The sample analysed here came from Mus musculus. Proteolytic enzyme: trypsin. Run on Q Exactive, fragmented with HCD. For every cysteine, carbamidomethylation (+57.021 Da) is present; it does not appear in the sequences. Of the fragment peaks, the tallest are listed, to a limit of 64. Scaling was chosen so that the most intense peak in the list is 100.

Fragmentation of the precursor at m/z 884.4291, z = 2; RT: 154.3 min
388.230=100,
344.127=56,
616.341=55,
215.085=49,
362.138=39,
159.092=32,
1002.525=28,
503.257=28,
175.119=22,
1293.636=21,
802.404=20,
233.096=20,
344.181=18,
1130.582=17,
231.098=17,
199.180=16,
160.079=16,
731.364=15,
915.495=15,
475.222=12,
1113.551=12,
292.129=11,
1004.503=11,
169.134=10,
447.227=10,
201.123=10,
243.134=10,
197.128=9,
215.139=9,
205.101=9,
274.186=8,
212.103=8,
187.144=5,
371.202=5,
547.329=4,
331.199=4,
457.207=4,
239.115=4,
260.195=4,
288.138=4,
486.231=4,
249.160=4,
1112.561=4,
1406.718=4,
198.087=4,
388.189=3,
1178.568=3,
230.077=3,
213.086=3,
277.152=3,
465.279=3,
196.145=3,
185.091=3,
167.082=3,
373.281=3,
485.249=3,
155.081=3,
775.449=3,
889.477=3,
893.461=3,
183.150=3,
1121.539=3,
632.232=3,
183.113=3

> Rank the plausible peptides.
1. MTELYQSLADLN[+0.9840]NVR, 0.98

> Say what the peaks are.
  175.119 y_1+
  183.113 internal SL-H2O
  201.123 internal SL
  205.101 a_2+
  213.086 internal TE-H2O
  215.085 b_2-H2O+
  215.139 internal EL-CO
  230.077 internal N[+0.9840]N
  231.098 internal TE
  233.096 b_2+
  243.134 internal EL
  249.160 internal LY-CO
  274.186 y_2+
  277.152 internal LY
  292.129 internal YQ
  344.127 b_3-H2O+
  344.181 internal TEL
  362.138 b_3+
  371.202 y_3-NH3+
  388.230 y_3+
  447.227 a_4+
  457.207 b_4-H2O+
  475.222 b_4+
  485.249 y_4-H2O+
  486.231 y_4-NH3+
  503.257 y_4+
  616.341 y_5+
  731.364 y_6+
  802.404 y_7+
  915.495 y_8+
  1002.525 y_9+
  1112.561 y_10-H2O+
  1113.551 y_10-NH3+
  1130.582 y_10+
  1293.636 y_11+
  1406.718 y_12+

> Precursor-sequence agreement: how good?
Taking 884.4327 as the calculated m/z, the error equals -4.1 ppm.

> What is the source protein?
Dystrophin (Dmd, P11531), residues 3081 to 3095.

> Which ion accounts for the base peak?
The ion y_3+ gives the peak at m/z 388.230; it corresponds to the last 3 residues (NVR), charge 1+.

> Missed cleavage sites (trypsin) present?
No site was missed.